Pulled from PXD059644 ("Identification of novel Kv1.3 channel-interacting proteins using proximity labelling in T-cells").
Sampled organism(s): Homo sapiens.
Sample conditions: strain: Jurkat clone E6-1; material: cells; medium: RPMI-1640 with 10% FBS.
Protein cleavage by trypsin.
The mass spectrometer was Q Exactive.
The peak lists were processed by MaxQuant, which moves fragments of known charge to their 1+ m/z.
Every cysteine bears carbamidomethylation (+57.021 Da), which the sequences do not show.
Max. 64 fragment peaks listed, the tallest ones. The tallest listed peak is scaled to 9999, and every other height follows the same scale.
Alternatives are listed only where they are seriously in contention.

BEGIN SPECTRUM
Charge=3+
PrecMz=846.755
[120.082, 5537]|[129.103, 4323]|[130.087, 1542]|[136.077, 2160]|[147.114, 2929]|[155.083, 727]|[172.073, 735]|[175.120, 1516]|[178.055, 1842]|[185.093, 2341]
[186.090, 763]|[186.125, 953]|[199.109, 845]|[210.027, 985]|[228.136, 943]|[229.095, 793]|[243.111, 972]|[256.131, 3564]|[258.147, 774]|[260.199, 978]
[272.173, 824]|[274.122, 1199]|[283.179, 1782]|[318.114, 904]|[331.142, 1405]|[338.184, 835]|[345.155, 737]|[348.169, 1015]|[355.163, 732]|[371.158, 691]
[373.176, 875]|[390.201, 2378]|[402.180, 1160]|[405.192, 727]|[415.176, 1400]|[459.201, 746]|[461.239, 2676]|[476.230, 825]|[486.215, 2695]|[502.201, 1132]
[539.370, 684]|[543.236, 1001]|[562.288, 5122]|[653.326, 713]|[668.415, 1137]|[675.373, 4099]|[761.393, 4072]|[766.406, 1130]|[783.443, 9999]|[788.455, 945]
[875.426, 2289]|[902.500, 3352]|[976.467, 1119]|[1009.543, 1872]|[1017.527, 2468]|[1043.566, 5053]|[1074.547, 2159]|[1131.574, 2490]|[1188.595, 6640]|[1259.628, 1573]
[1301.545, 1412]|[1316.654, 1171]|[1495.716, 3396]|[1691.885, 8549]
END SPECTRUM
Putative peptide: RGVLLEDPEQGGEDPGKPSDAMLK [probable]
Modifications: none | Calculated monoisotopic mass: 2537.2432 Da | Matched intensity: 32% | Bond coverage: 8 of 23 | From protein: Phosphatase and actin regulator 4 (PHACTR4, Q8IZ21) | Residues: 81-104
Assigned peaks:
m/z 129.103: y1-H2O
m/z 130.087: y1-NH3
m/z 147.114: y1
m/z 243.111: QGG internal
m/z 260.199: y2
m/z 283.179: PGK internal
m/z 318.114: DAM internal
m/z 355.163: PEQ internal
m/z 371.158: PSDA internal
m/z 502.201: PSDAM internal
m/z 539.370: b5
m/z 668.415: b6
m/z 761.393: y7
m/z 783.443: b7
m/z 1009.543: b9
m/z 1043.566: y10
m/z 1495.716: b14